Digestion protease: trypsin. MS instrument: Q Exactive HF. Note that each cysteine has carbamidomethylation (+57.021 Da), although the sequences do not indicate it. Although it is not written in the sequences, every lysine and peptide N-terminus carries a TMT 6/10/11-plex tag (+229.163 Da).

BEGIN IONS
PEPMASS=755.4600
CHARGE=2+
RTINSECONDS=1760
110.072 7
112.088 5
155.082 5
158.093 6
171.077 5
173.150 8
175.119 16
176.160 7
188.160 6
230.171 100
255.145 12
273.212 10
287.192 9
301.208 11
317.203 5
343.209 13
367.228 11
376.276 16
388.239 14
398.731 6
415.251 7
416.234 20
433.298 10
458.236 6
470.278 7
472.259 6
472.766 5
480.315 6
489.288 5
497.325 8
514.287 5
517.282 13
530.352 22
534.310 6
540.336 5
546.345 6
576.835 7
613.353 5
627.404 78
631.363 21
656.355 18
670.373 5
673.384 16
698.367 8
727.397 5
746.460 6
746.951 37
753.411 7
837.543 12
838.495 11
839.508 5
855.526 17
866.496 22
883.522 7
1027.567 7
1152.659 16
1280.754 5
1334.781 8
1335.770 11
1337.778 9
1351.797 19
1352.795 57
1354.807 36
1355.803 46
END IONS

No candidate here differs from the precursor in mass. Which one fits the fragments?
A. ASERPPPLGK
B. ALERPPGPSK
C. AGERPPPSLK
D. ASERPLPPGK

D.

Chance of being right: 0.90
Peak annotations:
whole tag: 230.171
y4: 627.404
parent-NH3++: 746.951
b6-NH3: 866.496
y3: 530.352
b4-NH3: 656.355
a6: 855.526
b4: 673.384
y1: 376.276
b2: 388.239
b3: 517.282
y6: 837.543
b1: 301.208
y2: 433.298
a1: 273.212
y7++: 497.325
b6: 883.522
b5-NH3: 753.411
parent-H2O++: 746.460
imm. R-NH3: 112.088
a3: 489.288